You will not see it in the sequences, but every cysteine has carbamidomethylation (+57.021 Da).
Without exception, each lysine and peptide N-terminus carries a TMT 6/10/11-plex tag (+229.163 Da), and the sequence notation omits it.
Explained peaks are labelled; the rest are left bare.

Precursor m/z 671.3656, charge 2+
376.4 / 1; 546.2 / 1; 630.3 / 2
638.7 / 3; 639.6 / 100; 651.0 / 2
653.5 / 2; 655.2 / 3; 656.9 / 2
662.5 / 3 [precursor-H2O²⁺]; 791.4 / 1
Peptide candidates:
  GASSTWM(ox)K [0.60]
Observed mass: 1340.717 Da

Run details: Biological source: Homo sapiens. Conditions of this sample: run type: fraction series; material: hiPSC-derived pancreatic endocrine cells and adult pancreatic islets (mixed in TMT pool); extract: basic pH reversed-phase peptide fraction. The peptides come from proteins digested with trypsin. Data were collected with CID fragmentation on Orbitrap Fusion. Low-resolution MS/MS; allow 0.5 m/z on fragment masses.